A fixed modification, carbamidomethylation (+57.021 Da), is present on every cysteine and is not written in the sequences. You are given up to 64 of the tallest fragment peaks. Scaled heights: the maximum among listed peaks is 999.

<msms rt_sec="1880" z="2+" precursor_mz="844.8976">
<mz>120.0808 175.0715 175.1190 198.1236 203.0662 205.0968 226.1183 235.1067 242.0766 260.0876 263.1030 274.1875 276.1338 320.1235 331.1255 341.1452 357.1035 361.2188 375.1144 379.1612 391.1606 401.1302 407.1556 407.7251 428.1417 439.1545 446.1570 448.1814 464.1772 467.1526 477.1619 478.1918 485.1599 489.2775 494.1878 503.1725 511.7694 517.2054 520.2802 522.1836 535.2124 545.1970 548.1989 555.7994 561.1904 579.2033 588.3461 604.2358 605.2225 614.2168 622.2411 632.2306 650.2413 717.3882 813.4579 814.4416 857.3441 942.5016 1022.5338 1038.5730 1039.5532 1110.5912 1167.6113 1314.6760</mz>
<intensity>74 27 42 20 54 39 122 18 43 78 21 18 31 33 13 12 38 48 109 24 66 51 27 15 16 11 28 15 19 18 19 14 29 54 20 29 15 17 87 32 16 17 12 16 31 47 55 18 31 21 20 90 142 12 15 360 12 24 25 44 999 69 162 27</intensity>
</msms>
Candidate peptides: {"DSGDFGAPQPQ[Deamidated]VQSVR": "very strong"}
PTMs: deamidation on Q11
Elemental formula: C71H109N21O27
Cleavages seen: 14 of 15
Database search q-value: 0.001
Protein's organism: Bos taurus
Peak annotations: immonium F 120.0808; a2 175.0715; y1 175.1190; PQ-CO internal 198.1236; b2 203.0662; FG internal 205.0968; PQ internal 226.1183; DF-CO internal 235.1067; b3-H2O 242.0766; b3 260.0876; DF internal 263.1030; y2 274.1875; FGA internal 276.1338; GDF internal 320.1235; b4-H2O 357.1035; y3 361.2188; b4 375.1144; DFGA internal 391.1606; SGDF internal 407.1556; y4 489.2775; a5 494.1878; y9-NH3++ 511.7694; y9++ 520.2802; b5 522.1836; y10++ 555.7994; b6-H2O 561.1904; b6 579.2033; y5 588.3461; b7-H2O 632.2306; b7 650.2413; y6 717.3882; y7 814.4416; b9-H2O 857.3441; y8 942.5016; y9-NH3 1022.5338; y9 1039.5532; y10 1110.5912; y11 1167.6113; y12 1314.6760

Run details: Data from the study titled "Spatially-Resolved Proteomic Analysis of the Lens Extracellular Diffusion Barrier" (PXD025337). Species sampled: Bos taurus. Sample conditions: material: lens cortex (laser capture microdissected). The proteins were cleaved with trypsin. Setup: Q Exactive Plus, HCD.